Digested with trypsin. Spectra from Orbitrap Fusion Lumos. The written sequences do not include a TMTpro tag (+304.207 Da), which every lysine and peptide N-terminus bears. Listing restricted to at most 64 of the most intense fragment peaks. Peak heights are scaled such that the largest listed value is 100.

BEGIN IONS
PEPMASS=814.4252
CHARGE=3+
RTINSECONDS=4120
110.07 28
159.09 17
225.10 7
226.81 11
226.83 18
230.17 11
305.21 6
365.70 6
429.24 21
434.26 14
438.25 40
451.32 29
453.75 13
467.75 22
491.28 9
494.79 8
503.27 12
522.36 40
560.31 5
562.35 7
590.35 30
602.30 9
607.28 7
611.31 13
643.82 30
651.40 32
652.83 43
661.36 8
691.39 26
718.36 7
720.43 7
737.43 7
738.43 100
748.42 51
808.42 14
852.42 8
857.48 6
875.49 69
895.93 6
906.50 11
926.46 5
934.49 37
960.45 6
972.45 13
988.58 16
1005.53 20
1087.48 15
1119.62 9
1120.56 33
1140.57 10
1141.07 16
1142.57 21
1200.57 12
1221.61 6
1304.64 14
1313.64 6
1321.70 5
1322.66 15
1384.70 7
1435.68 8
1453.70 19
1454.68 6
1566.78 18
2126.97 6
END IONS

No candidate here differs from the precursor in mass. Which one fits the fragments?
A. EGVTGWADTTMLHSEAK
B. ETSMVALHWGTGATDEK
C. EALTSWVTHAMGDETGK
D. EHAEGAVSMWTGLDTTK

The answer is A.

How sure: confident, 99%
Peak identities: 110.07 -> H immonium | 159.09 -> W immonium | 225.10 -> int HS | 305.21 -> cleaved tag | 429.24 -> y5-H2O^2 | 434.26 -> b1 | 438.25 -> y5^2 | 451.32 -> y1 | 491.28 -> b2 | 494.79 -> y6^2 | 522.36 -> y2 | 560.31 -> y7^2 | 562.35 -> a3 | 590.35 -> b3 | 651.40 -> y3 | 661.36 -> y9^2 | 691.39 -> b4 | 738.43 -> y4 | 748.42 -> b5 | 808.42 -> p-H2O^3 | 852.42 -> b13^2 | 857.48 -> y5-H2O | 875.49 -> y5 | 895.93 -> b14^2 | 906.50 -> a6 | 926.46 -> y14^2 | 934.49 -> b6 | 988.58 -> y6 | 1005.53 -> b7 | 1119.62 -> y7 | 1120.56 -> b8 | 1221.61 -> b9 | 1304.64 -> b10-H2O | 1322.66 -> b10 | 1435.68 -> b11-H2O | 1453.70 -> b11 | 1566.78 -> b12